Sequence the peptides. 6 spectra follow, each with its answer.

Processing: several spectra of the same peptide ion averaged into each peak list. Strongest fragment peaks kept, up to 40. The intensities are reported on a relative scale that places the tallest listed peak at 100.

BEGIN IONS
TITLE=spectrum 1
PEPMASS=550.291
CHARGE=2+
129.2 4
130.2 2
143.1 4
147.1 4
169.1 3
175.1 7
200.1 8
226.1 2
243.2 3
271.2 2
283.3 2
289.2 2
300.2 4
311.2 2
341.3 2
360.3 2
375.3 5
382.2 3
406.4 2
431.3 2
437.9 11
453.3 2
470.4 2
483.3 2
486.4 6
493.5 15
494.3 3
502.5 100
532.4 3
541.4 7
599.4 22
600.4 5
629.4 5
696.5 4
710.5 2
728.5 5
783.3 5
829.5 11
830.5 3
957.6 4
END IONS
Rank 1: AAGATEPAAAAAK (99%)
Assigned peaks:
y1: 147.1
y3: 289.2
y4: 360.3
y5: 431.3
y6: 502.5
y7: 599.4
y7++: 300.2
y8: 728.5
y9: 829.5
y11: 957.6
b2: 143.1
b3: 200.1
y1-H2O: 129.2
y8-H2O: 710.5
b6-H2O: 483.3
a4: 243.2
prec-H2O++: 541.4
y7 isotope: 600.4
y9 isotope: 830.5

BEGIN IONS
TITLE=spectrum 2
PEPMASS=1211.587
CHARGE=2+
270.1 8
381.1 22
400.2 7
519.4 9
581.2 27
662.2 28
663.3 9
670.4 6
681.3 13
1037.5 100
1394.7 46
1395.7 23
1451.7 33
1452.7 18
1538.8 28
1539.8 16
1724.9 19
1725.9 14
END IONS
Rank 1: EPDGVTVWSGPPYPPGTTSPPQR (90%)
Assigned peaks:
y3: 400.2
y10: 1037.5
y13: 1394.7
y14: 1451.7
y15: 1538.8
y16: 1724.9
b4-H2O: 381.1
b6-H2O: 581.2
b7-NH3: 681.3
a7: 670.4
y13 isotope: 1395.7
y14 isotope: 1452.7
y15 isotope: 1539.8
y16 isotope: 1725.9

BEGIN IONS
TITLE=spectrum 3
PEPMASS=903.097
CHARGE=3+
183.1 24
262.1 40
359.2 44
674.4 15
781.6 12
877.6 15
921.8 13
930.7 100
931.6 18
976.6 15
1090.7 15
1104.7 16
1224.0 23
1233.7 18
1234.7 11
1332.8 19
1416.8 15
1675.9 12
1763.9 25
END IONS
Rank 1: C[Carbamidomethyl]TDVISGDSPDDIVEIRAEYDPLK (90%)
Assigned peaks:
y9: 1104.7
y10: 1233.7
y11: 1332.8
y14: 1675.9
y16++: 930.7
y22++: 1224.0
b2: 262.1
y16-H2O++: 921.8
b3-H2O: 359.2
y10 isotope: 1234.7

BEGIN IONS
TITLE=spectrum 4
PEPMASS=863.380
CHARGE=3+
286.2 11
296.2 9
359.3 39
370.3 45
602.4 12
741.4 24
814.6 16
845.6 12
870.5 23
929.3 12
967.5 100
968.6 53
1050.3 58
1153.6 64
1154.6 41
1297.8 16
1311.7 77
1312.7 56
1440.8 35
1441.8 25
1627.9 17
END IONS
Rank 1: ATWMADGTQWEGTWVEPSENHR (90%)
Assigned peaks:
y6++: 370.3
y8: 967.5
y9: 1153.6
y11: 1311.7
y12: 1440.8
y18++: 1050.3
b3: 359.3
y8 isotope: 968.6
y9 isotope: 1154.6
y11 isotope: 1312.7
y12 isotope: 1441.8

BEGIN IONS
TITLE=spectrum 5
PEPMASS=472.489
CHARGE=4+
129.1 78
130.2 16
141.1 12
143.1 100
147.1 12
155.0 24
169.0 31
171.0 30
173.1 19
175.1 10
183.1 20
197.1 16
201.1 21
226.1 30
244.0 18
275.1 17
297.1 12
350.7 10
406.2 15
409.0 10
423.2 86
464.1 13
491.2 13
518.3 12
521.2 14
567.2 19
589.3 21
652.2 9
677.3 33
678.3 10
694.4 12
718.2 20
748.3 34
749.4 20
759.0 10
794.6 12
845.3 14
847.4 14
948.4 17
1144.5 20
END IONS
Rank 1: AVEAEDKPVTEEANEKK (99%)
Assigned peaks:
y1: 147.1
y2: 275.1
y4: 518.3
y5: 589.3
y6: 718.2
y7: 847.4
y8: 948.4
y10: 1144.5
y12++: 694.4
y13++: 759.0
y14++: 794.6
b2: 171.0
b10++: 521.2
a2: 143.1

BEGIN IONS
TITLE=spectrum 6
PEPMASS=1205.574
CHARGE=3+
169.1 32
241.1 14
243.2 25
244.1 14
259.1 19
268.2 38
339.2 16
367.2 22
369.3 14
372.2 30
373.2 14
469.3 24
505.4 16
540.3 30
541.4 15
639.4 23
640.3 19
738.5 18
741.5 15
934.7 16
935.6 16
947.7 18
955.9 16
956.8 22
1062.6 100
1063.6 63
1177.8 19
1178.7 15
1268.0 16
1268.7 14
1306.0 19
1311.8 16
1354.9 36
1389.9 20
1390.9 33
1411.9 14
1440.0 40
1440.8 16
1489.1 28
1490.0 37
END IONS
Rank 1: [Acetyl]-AEEPAVVVASSSYEVDLGNLMAYDPSHHVATASR (90%)
Assigned peaks:
y5: 505.4
y7: 741.5
y10: 1062.6
y11: 1177.8
y13: 1411.9
y26++: 1389.9
y28++: 1489.1
b2: 243.2
b3: 372.2
b4: 469.3
b5: 540.3
b6: 639.4
b7: 738.5
y10 isotope: 1063.6
y11 isotope: 1178.7

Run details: Sample organism: Zea mays. Ions fragmented via HCD. Fragment tolerance: 0.5 m/z.